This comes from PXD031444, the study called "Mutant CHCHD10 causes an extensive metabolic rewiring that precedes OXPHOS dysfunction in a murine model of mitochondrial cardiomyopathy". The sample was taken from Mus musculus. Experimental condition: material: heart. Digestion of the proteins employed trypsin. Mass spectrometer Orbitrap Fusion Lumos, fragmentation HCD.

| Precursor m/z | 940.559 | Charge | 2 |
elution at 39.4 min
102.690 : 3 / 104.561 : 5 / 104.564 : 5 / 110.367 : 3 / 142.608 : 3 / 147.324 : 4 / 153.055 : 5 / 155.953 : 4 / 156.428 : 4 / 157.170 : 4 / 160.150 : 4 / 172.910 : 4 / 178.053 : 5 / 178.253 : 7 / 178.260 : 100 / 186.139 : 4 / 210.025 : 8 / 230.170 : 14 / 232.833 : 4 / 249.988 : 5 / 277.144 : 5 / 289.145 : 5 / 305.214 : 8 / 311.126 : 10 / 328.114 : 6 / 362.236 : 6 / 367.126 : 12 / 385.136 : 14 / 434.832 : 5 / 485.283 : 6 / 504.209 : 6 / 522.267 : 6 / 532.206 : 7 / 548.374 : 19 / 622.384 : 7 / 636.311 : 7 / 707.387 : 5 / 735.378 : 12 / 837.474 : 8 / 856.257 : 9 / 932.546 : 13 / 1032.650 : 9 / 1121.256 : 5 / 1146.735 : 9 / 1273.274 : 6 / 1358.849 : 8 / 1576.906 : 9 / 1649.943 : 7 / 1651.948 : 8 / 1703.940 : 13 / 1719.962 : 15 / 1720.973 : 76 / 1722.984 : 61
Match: [TMTpro]-GC[Carbamidomethyl]GGVITLNRPK[TMTpro] (very likely, 90%)
Mods: a TMTpro tag on the N-terminus, carbamidomethylation on C2 and a TMTpro tag on K12
Formula: C69[13C]14H144N20[15N]4O22S
Theoretical neutral mass: 1879.0959 Da
Share of listed intensity explained: 14%
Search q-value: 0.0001
Protein match: 3-hydroxyisobutyryl-CoA hydrolase, mitochondrial (Hibch, Q8QZS1)
Position in protein: 43-54
Precursor neutral mass: 1879.103 Da
Peak identities: y2 548.374 | b5 735.378 | y6 1032.650 | tag ion 305.214 | y10 1358.849 | b4 636.311 | b1 362.236 | b2 522.267 | a5 707.387